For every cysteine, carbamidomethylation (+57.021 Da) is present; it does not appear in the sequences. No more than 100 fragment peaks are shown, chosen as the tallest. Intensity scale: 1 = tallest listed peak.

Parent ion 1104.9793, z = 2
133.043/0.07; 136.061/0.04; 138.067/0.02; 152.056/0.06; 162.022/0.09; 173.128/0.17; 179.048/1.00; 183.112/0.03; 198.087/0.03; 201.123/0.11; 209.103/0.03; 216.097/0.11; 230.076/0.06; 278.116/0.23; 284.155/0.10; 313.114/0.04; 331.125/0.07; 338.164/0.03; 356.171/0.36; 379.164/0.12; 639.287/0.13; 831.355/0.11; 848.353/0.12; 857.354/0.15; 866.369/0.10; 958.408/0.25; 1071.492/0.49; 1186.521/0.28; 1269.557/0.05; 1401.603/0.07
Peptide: FAHPADSTMIDTNDNTVTVC - 99%
Mods: only the fixed ones | Formula: C91H141N25O35S2 | Theoretical neutral mass: 2207.9463 Da | Error: -1.0 ppm | Intensity explained: 88% | Cleavages seen: 10 of 19 | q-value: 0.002 | Taxon: Homo sapiens | Neutral mass: 2207.944 Da | Peptide ends: one end was not made by the enzyme | Stretches of unproven order: F1-H3, P4-D6, S7-M9, T12-N13, D14-T16
Matched peaks: y1 179.048; y2 278.116; y3 379.164; b3 356.171; b6 639.287; b9 958.408; b10 1071.492; b11 1186.521; b13 1401.603; b16²⁺ 866.369; b3-H2O 338.164; b12-H2O 1269.557; b16-H2O²⁺ 857.354; int(TV-CO) 173.128; int(TV-H2O) 183.112; int(TN-H2O) 198.087; int(TV) 201.123; int(AH) 209.103; int(TN) 216.097; int(ND) 230.076; int(DTN-H2O) 313.114; int(DTN) 331.125; imm. C(cam) 133.043

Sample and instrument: Sample from Homo sapiens. Experimental condition: material: cancer cell line. Digestion of the proteins employed trypsin. Spectra from Q Exactive Plus.